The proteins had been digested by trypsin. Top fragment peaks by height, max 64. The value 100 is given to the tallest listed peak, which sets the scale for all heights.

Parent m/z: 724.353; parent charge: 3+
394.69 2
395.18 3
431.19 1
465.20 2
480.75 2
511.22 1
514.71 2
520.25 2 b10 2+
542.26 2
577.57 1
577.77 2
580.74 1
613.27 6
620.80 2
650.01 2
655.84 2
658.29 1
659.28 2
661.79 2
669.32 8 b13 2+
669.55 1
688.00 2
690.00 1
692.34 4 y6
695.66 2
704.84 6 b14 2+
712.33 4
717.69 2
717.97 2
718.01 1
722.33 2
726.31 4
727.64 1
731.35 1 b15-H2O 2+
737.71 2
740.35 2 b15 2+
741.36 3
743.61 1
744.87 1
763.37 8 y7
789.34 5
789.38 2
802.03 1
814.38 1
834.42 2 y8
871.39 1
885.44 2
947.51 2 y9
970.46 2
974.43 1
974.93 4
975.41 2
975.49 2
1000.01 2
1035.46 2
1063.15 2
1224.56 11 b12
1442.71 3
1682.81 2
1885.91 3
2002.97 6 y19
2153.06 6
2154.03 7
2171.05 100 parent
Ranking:
#1 PAFSEEAIGHNALAAGFQGQR (highly likely)
Modifications: none; Theoretical neutral mass: 2170.0556 Da; Intensity explained: 57%; Neutral mass: 2170.037 Da; Residues the ladder does not order: P1-A2, F3-H10, N11-A12, G16-R21